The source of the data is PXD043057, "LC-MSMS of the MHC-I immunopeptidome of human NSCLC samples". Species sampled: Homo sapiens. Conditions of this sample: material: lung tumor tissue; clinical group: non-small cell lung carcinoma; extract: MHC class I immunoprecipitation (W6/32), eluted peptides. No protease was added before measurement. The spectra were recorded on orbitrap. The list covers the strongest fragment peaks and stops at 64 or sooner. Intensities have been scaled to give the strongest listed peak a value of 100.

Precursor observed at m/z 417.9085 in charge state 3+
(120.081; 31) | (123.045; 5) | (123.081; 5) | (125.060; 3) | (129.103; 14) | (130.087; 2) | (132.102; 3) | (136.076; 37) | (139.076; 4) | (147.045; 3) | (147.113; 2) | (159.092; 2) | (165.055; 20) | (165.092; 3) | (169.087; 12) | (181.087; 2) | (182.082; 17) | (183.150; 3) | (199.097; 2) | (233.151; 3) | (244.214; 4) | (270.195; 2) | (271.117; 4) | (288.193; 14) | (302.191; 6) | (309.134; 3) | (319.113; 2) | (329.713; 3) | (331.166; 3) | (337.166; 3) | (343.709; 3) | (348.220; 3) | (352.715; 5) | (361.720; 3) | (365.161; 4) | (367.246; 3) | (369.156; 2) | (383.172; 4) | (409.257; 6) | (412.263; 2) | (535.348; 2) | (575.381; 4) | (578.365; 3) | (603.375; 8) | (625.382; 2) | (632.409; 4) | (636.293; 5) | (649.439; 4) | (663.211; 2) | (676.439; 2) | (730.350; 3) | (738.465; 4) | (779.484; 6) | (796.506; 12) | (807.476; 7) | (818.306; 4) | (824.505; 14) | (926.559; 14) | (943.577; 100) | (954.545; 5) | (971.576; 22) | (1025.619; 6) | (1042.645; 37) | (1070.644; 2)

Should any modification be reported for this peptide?
None.

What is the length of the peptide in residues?
Residue count: 9.

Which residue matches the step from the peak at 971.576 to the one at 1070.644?
The step is 99.068; valine (V) has residue mass 99.068 and matches it.

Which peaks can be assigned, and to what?
- a7, 943.577
- a8, 1042.645
- immonium Y, 136.076
- immonium F, 120.081
- b7, 971.576
- y1, 182.082
- b6, 824.505
- a6, 796.506
- b6-NH3, 807.476
- b7-NH3, 954.545
- b4, 578.365
- b8, 1070.644

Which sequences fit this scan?
KRHRVFFVY
Confidence: 0.98

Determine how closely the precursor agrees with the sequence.
The calculated m/z is 417.9085, so the error is 0.0 ppm.

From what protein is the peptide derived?
Protein disulfide-isomerase TMX3 (TMX3, Q96JJ7), residues 148 to 156.

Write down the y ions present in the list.
y1.

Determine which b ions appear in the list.
b4, b6, b7 and b8.